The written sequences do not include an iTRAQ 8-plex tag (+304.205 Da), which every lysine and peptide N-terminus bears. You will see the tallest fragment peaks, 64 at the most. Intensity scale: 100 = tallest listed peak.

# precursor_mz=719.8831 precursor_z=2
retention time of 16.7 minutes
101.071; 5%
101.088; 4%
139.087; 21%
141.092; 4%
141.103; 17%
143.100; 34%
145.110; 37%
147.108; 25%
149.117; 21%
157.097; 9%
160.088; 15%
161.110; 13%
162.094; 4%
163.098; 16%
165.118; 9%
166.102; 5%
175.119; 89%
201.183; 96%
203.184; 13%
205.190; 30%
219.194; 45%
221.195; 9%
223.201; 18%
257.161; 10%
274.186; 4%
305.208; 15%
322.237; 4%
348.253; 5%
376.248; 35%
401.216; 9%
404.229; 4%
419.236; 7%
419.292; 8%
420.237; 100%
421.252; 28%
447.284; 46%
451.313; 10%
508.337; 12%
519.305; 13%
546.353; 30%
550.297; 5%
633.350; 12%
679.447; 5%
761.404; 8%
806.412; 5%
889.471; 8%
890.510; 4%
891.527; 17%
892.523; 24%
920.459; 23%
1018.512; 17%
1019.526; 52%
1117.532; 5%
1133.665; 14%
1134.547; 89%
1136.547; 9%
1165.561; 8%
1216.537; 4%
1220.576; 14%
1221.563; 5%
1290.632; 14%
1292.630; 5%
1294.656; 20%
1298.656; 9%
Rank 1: DVNQQEFVR (very high, 99%)
Modifications: only the fixed ones
Calculated monoisotopic mass: 1437.7519 Da
Precursor error: -0.2 ppm
Bond coverage: 8 of 8
Measured neutral mass: 1437.752 Da
Stretches of unproven order: none
Annotation: 420.237 [b1] | 175.119 [y1] | 1019.526 [y8] | 421.252 [y3] | 920.459 [y7] | 1018.512 [b6] | 519.305 [b2] | 633.350 [b3] | 257.161 [y2-NH3] | 1165.561 [b7] | 761.404 [b4] | 889.471 [b5] | 550.297 [y4] | 806.412 [y6] | 101.071 [Q immonium] | 274.186 [y2] | 404.229 [y3-NH3]

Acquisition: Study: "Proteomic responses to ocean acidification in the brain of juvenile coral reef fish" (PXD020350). This sample is of Acanthochromis polyacanthus origin. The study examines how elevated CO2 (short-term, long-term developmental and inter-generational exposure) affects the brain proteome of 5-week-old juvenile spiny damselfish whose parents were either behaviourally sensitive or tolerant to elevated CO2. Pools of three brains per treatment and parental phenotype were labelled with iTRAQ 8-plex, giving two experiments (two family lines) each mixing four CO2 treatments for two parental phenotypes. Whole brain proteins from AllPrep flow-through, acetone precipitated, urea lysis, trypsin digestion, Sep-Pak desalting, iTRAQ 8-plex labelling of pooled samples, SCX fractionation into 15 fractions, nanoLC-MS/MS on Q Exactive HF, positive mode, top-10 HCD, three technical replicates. Recorded for this sample: material: whole brain; time: juvenile, 5 weeks old; extract: protein, tryptic peptides, SCX fractionated; mixed channels: control and elevated CO2 (short-term, long-term, inter-generational) for sensitive and tolerant parental phenotypes. Protease: trypsin. Recorded on Q Exactive HF.